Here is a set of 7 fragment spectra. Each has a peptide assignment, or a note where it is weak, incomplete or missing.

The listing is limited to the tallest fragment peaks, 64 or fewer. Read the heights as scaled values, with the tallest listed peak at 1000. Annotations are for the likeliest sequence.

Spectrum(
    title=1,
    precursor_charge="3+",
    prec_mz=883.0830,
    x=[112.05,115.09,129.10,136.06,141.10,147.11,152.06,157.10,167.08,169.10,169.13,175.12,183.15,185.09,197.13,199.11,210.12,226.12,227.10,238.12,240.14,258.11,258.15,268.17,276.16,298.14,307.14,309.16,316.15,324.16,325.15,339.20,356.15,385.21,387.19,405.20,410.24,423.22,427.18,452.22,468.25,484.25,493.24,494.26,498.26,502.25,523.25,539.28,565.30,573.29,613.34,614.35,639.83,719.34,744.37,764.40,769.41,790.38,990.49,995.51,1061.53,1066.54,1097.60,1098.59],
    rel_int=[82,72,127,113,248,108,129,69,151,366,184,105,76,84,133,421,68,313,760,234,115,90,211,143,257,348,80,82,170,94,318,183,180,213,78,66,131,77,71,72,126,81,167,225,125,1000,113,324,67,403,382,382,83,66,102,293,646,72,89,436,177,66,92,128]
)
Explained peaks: nothing assigned
Sequences that fit: unknown

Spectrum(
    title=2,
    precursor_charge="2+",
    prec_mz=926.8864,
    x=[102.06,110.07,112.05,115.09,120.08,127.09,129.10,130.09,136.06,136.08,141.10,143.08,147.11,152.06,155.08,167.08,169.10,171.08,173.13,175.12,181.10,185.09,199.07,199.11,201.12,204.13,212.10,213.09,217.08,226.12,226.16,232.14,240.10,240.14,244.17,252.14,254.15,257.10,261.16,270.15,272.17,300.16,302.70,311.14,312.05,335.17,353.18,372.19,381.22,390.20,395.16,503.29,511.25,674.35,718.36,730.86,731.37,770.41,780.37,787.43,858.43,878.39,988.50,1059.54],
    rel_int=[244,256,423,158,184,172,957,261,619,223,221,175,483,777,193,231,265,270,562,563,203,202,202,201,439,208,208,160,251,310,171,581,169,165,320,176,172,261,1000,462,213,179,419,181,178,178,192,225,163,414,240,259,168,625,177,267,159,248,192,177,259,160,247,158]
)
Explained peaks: 147.11 y1 | 204.13 y2 | 261.16 y3 | 390.20 y4 | 503.29 y5 | 674.35 y7 | 787.43 y8 | 988.50 y10 | 1059.54 y11 | 201.12 b2 | 129.10 y1-H2O | 130.09 y1-NH3 | 372.19 y4-H2O | 270.15 b3-H2O | 173.13 a2 | 300.16 int LEG | 102.06 Imm-E
Sequences that fit: {"SLSTS(ph)AS(ph)ASNLGNLEGGK": "doubtful, 25%", "SLS(ph)TS(ph)ASASNLGNLEGGK": "doubtful, 20%", "SLS(ph)TSAS(ph)ASNLGNLEGGK": "doubtful, 20%", "SLST(ph)SAS(ph)ASNLGNLEGGK": "doubtful, 10%"}
The site of the modification is ambiguous.

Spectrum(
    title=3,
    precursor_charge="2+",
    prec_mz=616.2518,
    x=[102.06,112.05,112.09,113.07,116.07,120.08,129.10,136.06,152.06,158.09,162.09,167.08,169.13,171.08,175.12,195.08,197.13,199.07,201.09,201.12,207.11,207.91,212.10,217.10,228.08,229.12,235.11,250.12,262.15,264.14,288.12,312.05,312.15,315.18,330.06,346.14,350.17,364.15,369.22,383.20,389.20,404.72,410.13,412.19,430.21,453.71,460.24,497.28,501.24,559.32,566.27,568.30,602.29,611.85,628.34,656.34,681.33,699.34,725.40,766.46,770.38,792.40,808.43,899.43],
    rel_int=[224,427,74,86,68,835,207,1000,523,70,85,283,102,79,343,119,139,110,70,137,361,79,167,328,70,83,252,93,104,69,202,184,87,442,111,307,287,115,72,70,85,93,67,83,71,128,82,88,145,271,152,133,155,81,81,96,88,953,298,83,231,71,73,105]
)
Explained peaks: 175.12 y1 | 235.11 b2 | 364.15 b3 | 158.09 y1-NH3 | 315.18 y3-H3PO4 | 430.21 y4-H3PO4 | 501.24 y5-H3PO4 | 602.29 y6-H3PO4 | 699.34 y7-H3PO4 | 350.17 y7-H3PO4++ | 770.38 y8-H3PO4 | 899.43 y9-H3PO4 | 217.10 b2-H2O | 346.14 b3-H2O | 207.11 a2 | 201.09 int EA | 288.12 int SEA | 102.06 Imm-E | 112.09 Imm-R-NH3 | 120.08 Imm-F
Sequences that fit: {"FSEAPTADAS(ph)R": "fairly confident, 95%"}
Share of listed intensity explained: 46%
Bond coverage: 3 of 10
Stretches of unproven order: F1-S2, A4-S10

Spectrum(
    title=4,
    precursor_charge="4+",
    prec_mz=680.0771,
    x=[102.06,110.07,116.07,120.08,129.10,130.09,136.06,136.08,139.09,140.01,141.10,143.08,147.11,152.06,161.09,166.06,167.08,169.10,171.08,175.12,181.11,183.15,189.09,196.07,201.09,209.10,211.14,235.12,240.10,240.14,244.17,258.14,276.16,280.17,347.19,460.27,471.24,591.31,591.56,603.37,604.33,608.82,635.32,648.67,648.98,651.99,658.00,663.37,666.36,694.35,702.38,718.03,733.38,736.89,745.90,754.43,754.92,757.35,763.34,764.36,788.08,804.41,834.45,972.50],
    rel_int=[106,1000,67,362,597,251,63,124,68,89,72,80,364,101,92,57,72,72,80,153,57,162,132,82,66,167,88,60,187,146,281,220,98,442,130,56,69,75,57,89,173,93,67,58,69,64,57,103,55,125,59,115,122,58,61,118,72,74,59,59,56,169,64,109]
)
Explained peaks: nothing assigned
Sequences that fit: unassigned

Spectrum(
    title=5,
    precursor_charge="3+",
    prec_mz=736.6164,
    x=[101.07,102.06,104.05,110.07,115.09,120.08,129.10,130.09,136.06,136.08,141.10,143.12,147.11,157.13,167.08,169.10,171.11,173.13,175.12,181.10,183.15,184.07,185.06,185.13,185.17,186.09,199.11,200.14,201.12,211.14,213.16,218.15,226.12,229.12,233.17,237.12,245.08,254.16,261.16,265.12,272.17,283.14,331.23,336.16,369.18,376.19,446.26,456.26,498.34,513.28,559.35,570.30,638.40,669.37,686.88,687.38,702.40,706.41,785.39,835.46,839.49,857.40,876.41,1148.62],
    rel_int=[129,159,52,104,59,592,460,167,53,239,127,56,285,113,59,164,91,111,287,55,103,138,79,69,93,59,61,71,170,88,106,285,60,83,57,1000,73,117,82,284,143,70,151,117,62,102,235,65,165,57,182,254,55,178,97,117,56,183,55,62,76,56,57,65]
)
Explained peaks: 147.11 y1 | 218.15 y2 | 331.23 y3 | 446.26 y4 | 559.35 y5 | 706.41 y6 | 835.46 y7 | 265.12 b2 | 336.16 b3 | 129.10 y1-H2O | 130.09 y1-NH3 | 200.14 y2-H2O | 201.12 y2-NH3 | 237.12 a2 | 157.13 int AL-CO | 185.13 int AL | 229.12 int LD | 233.17 int FL-CO | 245.08 int DE | 261.16 int FL | 376.19 int FLD | 102.06 Imm-E | 120.08 Imm-F | 136.08 Imm-Y
Sequences that fit: {"TYALS(ph)DEDS(ph)DDEFLDIAK at M+1": "confident, 99%"}
Share of listed intensity explained: 57%
Bond coverage: 9 of 17
Stretches of unproven order: T1-Y2, L4-D11

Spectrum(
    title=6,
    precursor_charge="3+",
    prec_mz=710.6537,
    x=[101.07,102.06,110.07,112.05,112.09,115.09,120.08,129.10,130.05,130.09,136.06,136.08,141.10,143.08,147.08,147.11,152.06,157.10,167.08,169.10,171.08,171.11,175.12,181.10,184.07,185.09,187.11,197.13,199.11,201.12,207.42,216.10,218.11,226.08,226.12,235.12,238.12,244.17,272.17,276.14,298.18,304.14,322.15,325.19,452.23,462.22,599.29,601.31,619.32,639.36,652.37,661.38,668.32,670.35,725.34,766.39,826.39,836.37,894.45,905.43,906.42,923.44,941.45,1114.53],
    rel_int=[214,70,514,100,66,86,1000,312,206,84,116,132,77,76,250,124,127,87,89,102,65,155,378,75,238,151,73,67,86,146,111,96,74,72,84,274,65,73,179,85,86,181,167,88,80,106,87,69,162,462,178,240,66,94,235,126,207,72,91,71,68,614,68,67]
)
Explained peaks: 175.12 y1 | 452.23 y3 | 599.29 y4 | 185.09 b2 | 322.15 b3 | 619.32 b6 | 766.39 b7 | 894.45 b8 | 668.32 y5-H3PO4 | 725.34 y6-H3PO4 | 826.39 y7-H3PO4 | 923.44 y8-H3PO4 | 462.22 y8-H3PO4++ | 167.08 b2-H2O | 304.14 b3-H2O | 601.31 b6-H2O | 157.10 a2 | 171.11 int TP-CO | 181.10 int TP-H2O | 199.11 int TP | 201.12 int SL | 216.10 int NT | 235.12 int PH | 276.14 int FQ | 298.18 int PSL | 101.07 Imm-Q | 110.07 Imm-H | 112.09 Imm-R-NH3 | 120.08 Imm-F | 136.08 Imm-Y
Sequences that fit: {"SPHPSLFQNTPTGS(ph)FYNR": "fairly confident, 95%"}
Share of listed intensity explained: 58%
Bond coverage: 8 of 17
Stretches of unproven order: S1-P2, P4-L6, N9-S14, Y16-N17

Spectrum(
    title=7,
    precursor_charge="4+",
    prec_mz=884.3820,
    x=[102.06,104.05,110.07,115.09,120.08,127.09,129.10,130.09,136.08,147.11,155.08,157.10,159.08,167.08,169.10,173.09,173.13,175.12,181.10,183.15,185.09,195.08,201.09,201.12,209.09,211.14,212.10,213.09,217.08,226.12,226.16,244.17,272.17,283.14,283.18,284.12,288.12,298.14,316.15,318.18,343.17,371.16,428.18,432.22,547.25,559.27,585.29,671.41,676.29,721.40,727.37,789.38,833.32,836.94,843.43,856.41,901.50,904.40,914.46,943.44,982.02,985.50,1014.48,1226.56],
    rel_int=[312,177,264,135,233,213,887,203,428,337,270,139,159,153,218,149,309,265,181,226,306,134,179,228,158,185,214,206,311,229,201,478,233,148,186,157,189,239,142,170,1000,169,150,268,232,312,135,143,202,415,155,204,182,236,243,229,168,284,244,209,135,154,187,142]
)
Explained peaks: nothing assigned
Sequences that fit: no confident match

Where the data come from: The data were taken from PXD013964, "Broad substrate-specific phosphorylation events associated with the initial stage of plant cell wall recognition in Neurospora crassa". Species sampled: Neurospora crassa. Note that the instrument was Q Exactive.